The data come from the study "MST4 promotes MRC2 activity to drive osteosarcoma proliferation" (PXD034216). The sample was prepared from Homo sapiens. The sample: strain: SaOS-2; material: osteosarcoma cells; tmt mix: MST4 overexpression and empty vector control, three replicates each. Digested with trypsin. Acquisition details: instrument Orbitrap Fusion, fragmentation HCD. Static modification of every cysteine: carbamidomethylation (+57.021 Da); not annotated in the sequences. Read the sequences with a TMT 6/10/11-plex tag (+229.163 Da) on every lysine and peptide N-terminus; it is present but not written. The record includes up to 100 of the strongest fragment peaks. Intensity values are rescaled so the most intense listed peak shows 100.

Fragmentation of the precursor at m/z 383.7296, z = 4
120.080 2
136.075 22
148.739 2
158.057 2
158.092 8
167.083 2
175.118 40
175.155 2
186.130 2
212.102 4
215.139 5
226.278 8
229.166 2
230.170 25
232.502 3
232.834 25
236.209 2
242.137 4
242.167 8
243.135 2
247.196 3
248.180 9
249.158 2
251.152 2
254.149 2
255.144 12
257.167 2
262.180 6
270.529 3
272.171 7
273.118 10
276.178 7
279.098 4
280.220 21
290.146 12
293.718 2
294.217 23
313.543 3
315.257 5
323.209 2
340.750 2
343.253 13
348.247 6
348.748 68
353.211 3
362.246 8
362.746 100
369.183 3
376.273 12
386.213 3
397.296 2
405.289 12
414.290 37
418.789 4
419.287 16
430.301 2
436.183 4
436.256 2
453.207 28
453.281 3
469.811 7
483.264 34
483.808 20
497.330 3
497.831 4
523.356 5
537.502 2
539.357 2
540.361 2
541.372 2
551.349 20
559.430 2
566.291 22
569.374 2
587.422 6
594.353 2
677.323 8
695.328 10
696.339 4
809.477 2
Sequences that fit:
  KHLELYDR: 99%
Molecular formula: C64[13C]8H116N16[15N]2O18
Calculated mass: 1530.8924 Da
Error: -2.0 ppm
Matched intensity: 47%
Bond coverage: 7 of 7
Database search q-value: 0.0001
Precursor neutral mass: 1530.889 Da
Fragment matches: 136.075 = imm(Y), 158.092 = y1-NH3, 175.118 = y1, 215.139 = int. LE-CO, 230.170 = cleaved tag, 242.167 = b2+++, 243.135 = int. LE, 273.118 = y2-NH3, 279.098 = int. YD, 290.146 = y2, 294.217 = b1++, 362.746 = b2++, 419.287 = b3++, 436.183 = y3-NH3, 453.207 = y3, 483.808 = b4++, 559.430 = a1, 566.291 = y4, 587.422 = b1, 677.323 = y5-H2O, 695.328 = y5